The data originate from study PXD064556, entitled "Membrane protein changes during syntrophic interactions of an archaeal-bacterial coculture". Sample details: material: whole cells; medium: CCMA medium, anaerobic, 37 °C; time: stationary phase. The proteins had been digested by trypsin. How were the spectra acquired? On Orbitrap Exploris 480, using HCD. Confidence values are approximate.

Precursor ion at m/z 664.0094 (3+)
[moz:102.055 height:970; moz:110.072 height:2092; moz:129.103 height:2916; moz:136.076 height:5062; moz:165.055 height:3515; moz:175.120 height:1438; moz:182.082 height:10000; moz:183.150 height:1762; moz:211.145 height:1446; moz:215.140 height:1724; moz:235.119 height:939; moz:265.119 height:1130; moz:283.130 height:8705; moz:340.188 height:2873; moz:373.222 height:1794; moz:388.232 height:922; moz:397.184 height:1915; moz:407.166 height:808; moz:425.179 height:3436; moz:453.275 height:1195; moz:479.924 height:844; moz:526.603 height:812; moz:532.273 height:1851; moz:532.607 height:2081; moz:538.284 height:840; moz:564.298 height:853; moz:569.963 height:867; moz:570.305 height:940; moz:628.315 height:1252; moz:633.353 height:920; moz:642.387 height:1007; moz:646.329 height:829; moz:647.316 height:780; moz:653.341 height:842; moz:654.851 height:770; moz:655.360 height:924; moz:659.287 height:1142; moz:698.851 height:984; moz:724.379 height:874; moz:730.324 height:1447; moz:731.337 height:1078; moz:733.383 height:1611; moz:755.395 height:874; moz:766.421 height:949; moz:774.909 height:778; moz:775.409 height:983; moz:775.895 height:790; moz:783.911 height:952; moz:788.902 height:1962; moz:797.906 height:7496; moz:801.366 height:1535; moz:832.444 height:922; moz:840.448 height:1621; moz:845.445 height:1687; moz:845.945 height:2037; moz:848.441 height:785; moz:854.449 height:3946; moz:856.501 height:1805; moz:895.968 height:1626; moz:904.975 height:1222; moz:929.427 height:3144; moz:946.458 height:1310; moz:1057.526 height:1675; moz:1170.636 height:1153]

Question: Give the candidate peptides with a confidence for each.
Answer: GTEHPHAAQKPTPLELTY [0.99]

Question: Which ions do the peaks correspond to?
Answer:
m/z 182.082: y1
m/z 283.130: y2
m/z 425.179: b4
m/z 659.287: b6
m/z 730.324: b7
m/z 801.366: b8
m/z 929.427: b9
m/z 1057.526: b10
m/z 628.315: b12(2+)
m/z 733.383: b14(2+)
m/z 797.906: b15(2+)
m/z 854.449: b16(2+)
m/z 904.975: b17(2+)
m/z 265.119: y2-H2O
m/z 774.909: y14-NH3(2+)
m/z 407.166: b4-H2O
m/z 724.379: b14-H2O(2+)
m/z 788.902: b15-H2O(2+)
m/z 845.445: b16-H2O(2+)
m/z 895.968: b17-H2O(2+)
m/z 397.184: a4
m/z 183.150: int(PL-CO)
m/z 211.145: int(PL)
m/z 215.140: int(LT)
m/z 235.119: int(HP)
m/z 340.188: int(PLE)
m/z 453.275: int(PLEL)
m/z 633.353: int(PHAAQK)
m/z 102.055: Imm-E
m/z 110.072: Imm-H
m/z 136.076: Imm-Y
m/z 775.409: y14-NH3(2+) isotope
m/z 845.945: b16-H2O(2+) isotope

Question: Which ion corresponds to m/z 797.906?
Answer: The peak at m/z 797.906 is b15(2+): the first 15 residues (GTEHPHAAQKPTPLE), charge 2+.

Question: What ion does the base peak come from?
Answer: m/z 182.082 is labelled y1, which refers to the last residue (Y), charge 1+.